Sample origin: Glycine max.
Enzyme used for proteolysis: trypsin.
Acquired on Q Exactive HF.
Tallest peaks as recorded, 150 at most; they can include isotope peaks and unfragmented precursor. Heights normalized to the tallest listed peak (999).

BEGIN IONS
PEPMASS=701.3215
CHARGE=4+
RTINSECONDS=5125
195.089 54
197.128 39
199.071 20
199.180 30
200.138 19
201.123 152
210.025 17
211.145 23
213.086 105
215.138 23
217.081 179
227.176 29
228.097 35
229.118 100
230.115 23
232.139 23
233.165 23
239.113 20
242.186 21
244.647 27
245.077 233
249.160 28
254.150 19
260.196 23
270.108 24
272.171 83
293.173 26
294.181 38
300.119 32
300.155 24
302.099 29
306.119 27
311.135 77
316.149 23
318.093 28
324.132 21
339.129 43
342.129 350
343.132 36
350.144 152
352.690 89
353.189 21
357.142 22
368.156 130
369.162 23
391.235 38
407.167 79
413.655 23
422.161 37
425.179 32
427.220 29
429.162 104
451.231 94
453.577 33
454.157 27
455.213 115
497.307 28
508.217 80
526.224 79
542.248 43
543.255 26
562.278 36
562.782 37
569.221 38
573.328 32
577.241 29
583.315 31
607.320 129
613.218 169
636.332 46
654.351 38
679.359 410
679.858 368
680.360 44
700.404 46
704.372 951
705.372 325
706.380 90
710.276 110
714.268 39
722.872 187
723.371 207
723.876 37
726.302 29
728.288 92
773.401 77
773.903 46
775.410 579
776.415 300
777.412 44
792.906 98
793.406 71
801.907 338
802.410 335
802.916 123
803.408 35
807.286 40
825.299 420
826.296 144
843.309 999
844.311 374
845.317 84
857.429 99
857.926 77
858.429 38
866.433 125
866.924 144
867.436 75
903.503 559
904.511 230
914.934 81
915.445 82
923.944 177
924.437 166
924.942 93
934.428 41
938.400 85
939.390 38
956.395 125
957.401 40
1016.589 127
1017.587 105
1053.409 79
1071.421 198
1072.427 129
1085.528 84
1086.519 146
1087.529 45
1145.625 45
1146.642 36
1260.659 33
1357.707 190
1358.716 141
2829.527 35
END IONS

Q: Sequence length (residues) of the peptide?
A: Number of residues: 26.

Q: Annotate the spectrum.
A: y3 451.231; y5 607.320; y6 704.372; y6(2+) 352.690; y7 775.410; y8 903.503; y9 1016.589; y10 1145.625; y10(2+) 573.328; y11 1260.659; y12 1357.707; y12(2+) 679.359; y13(2+) 722.872; y14(2+) 773.401; y15(2+) 801.907; y16(2+) 866.433; y17(2+) 923.944; b3 368.156; b4 425.179; b5 526.224; b7 728.288; b8 843.309; b8(2+) 422.161; b9 956.395; b10 1071.421; y15-H2O(2+) 792.906; y16-H2O(2+) 857.429; y17-H2O(2+) 914.934; y20-H2O(2+) 1086.519; b2-H2O 213.086; b3-H2O 350.144; b4-H2O 407.167; b5-H2O 508.217; b7-H2O 710.276; b8-H2O 825.299; b10-H2O 1053.409; int. HG 195.089; int. KA 200.138; int. DI-CO 201.123; int. DE-CO 217.081; int. DI 229.118; int. TH 239.113; int. IK 242.186; int. DE 245.077; int. PGV 254.150; int. SPD 300.119; int. DEG 302.099; int. SDD 318.093; int. PDE 342.129; int. SPDE 429.162; int. PDEI 455.213; int. PDE iso1 343.132; y6(2+) iso1 353.189; b3 iso1 369.162; y12(2+) iso1 679.858; y12(2+) iso2 680.360; y6 iso1 705.372; y6 iso2 706.380; y13(2+) iso1 723.371; y13(2+) iso2 723.876; y14(2+) iso1 773.903; y7 iso1 776.415; y7 iso2 777.412; y15-H2O(2+) iso1 793.406; y15(2+) iso1 802.410; y15(2+) iso2 802.916; b8-H2O iso1 826.296; b8 iso1 844.311; b8 iso2 845.317; y16-H2O(2+) iso1 857.926; y16-H2O(2+) iso2 858.429; y8 iso1 904.511; y17(2+) iso1 924.437; y17(2+) iso2 924.942; b9 iso1 957.401; y9 iso1 1017.587; b10 iso1 1072.427; y12 iso1 1358.716

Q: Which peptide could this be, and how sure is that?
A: ETHGTSDDIDEGTSPDEIKAPGVFER, probability 99%